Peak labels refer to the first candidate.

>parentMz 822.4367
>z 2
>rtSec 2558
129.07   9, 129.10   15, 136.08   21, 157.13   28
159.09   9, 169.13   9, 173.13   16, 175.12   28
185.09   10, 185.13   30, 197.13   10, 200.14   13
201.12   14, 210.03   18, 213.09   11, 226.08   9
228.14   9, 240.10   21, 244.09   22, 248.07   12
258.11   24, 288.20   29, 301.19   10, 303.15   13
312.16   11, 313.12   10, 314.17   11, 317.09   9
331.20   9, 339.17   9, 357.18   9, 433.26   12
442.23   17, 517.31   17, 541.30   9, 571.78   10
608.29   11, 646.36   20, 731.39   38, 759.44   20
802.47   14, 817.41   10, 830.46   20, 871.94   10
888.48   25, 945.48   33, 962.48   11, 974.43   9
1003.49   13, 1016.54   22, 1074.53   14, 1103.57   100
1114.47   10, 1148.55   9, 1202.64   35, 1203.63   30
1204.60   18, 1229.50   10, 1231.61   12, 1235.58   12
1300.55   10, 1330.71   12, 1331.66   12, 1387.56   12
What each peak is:
  175.12 y1
  288.20 y2
  517.31 y4
  646.36 y5
  759.44 y6
  888.48 y7
  1016.54 y8
  1103.57 y9
  1202.64 y10
  1330.71 y11
  185.13 b2
  314.17 b3
  442.23 b4
  541.30 b5
  157.13 a2
  339.17 internal EQV-18
  357.18 internal EQV
Ranking: {"ALEQVSQELETQLR": 0.99}
Mods: none
Chemical formula: C69H118N20O26
Monoisotopic mass: 1642.8526 Da
Precursor error: +3.8 ppm
Matched intensity: 39%
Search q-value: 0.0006
Taxon: Homo sapiens
Precursor neutral mass: 1642.859 Da
Cleavage: one end was not made by the enzyme

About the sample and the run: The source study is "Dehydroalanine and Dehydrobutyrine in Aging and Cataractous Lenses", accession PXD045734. The sample comes from Homo sapiens. The sample: material: lens fiber cells; extract: urea-insoluble fraction; lens region: outer nucleus. Proteins were digested with trypsin. Fragmentation was carried out by HCD, with Q Exactive as the instrument.